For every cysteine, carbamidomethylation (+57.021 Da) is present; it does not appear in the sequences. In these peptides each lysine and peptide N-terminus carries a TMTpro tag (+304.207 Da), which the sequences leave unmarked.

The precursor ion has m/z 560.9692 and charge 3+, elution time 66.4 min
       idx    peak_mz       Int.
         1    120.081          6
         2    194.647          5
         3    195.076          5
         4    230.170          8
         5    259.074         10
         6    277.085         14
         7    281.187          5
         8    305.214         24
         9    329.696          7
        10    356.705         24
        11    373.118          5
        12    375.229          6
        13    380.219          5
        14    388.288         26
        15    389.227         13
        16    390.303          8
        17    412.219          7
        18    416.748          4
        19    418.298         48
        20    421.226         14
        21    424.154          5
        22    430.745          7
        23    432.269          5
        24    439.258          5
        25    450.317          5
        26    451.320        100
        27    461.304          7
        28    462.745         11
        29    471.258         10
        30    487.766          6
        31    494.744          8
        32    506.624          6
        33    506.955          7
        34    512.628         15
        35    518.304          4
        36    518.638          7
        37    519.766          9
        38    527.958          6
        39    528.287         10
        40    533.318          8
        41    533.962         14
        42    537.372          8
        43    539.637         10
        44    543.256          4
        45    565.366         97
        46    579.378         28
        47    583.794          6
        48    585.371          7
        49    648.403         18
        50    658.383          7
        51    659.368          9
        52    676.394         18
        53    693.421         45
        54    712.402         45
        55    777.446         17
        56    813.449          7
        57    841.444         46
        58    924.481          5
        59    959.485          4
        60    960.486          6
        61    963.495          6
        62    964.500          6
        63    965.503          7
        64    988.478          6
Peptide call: LFM[Oxidation]EM[Oxidation]NQK [0.99]
Modified residues: oxidation on M3 and oxidation on M5; Matched intensity: 63%; Neutral mass: 1679.886 Da; Order not shown by the fragments: none
Matched peaks:
451.320: y1
579.378: y2
693.421: y3
418.298: b1
565.366: b2
712.402: b3
841.444: b4
988.478: b5
676.394: y3-17
412.219: y4-17^2+
648.403: b3-64
777.446: b4-64
924.481: b5-64
390.303: a1
537.372: a2
813.449: a4
960.486: a5
539.637: p-64^3+
259.074: internal M[Oxidation]E-18
277.085: internal M[Oxidation]E
424.154: internal FM[Oxidation]E
120.081: imm(F)
305.214: intact tag

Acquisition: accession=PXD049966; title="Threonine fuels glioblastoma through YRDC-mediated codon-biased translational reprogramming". Species sampled: Homo sapiens. The proteins were cleaved with trypsin. Note that the data were acquired on Orbitrap Fusion Lumos with HCD fragmentation.